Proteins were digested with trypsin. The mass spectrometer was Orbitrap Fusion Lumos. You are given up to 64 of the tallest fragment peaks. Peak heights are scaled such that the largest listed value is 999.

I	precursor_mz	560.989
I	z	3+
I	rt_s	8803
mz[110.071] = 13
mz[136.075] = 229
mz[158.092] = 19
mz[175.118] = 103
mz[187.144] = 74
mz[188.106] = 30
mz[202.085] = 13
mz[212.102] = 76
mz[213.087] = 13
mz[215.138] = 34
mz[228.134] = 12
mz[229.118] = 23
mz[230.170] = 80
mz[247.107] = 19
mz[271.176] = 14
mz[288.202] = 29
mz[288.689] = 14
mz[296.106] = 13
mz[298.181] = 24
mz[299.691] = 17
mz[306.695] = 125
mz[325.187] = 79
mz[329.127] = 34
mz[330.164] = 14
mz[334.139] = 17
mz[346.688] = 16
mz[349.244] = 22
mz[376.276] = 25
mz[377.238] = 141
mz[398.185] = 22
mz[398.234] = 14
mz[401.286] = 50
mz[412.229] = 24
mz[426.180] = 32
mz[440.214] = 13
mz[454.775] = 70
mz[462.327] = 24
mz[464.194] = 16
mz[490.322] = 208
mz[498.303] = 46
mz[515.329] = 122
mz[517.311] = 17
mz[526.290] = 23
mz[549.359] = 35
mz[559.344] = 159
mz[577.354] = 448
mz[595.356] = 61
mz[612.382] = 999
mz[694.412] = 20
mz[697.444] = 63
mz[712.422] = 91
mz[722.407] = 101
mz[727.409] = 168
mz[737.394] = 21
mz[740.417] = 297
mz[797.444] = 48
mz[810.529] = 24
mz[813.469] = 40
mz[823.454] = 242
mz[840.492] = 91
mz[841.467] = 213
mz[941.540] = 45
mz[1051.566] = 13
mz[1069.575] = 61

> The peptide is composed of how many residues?
It contains 12 residues.

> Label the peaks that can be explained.
175.118 is y1 | 288.202 is y2 | 401.286 is y3 | 515.329 is y4 | 612.382 is y5 | 306.695 is y5++ | 727.409 is y6 | 840.492 is y7 | 941.540 is y8 | 377.238 is b1 | 490.322 is b2 | 577.354 is b3 | 740.417 is b4 | 841.467 is b5 | 1069.575 is b7 | 158.092 is y1-NH3 | 271.176 is y2-NH3 | 498.303 is y4-NH3 | 595.356 is y5-NH3 | 298.181 is y5-NH3++ | 559.344 is b3-H2O | 722.407 is b4-H2O | 823.454 is b5-H2O | 1051.566 is b7-H2O | 349.244 is a1 | 462.327 is a2 | 549.359 is a3 | 712.422 is a4 | 813.469 is a5 | 187.144 is TL-CO internal | 212.102 is PN internal | 213.087 is DP internal | 215.138 is TL internal | 228.134 is NL internal | 229.118 is LD internal | 325.187 is PNL internal | 330.164 is TLD internal | 440.214 is LDPN internal | 136.075 is imm Y | 230.170 is whole tag

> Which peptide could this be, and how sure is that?
  (+229.16)-FLSYTLDPNLIR (confidence 0.99)